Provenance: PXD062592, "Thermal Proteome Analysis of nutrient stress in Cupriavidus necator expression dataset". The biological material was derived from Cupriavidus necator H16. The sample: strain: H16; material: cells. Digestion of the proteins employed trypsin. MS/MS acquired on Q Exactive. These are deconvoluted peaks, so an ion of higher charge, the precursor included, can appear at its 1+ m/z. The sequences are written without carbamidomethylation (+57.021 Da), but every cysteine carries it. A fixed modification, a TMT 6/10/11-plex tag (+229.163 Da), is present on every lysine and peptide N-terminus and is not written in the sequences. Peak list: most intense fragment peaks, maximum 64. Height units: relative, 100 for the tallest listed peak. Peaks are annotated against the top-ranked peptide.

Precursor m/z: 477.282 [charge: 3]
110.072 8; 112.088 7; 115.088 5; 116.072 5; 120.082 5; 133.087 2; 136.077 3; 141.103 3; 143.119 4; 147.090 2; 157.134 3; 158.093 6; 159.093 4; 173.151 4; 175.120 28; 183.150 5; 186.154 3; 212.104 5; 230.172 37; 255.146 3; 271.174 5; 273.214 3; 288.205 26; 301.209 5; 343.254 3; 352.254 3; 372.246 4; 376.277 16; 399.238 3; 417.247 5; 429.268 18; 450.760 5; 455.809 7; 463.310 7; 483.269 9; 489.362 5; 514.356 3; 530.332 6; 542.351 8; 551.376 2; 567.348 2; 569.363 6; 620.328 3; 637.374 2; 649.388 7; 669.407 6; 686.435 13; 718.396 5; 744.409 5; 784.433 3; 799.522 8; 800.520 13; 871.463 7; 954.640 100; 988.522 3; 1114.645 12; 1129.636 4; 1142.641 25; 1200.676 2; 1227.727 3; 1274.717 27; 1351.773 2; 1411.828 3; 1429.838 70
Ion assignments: 175.120 [y1], 288.205 [y2], 417.247 [y3], 530.332 [y4], 686.435 [y5], 1129.636 [y10], 301.209 [b1], 372.246 [b2], 429.268 [b3], 542.351 [b4], 744.409 [b6], 450.760 [b7(2+)], 1142.641 [b9], 158.093 [y1-NH3], 271.174 [y2-NH3], 399.238 [y3-H2O], 669.407 [y5-NH3], 784.433 [y6-NH3], 871.463 [y7-NH3], 273.214 [a1], 514.356 [a4], 1114.645 [a9], 1429.838 [p], 112.088 [immonium R-NH3], 230.172 [intact tag]
Possible sequences:
1. AAGLSDRIEIR	0.99
Mods: only the fixed ones | Chemical formula: C58[13C]4H109N18[15N]O19 | Share of listed intensity explained: 51% | Cleavages seen: 9 of 10 | Source protein: Class I SAM-dependent methyltransferase (H16_A2803, Q0K7Y9) | Protein positions: 219-229 | Measured neutral mass: 1428.824 Da | Stretches of unproven order: S5-D6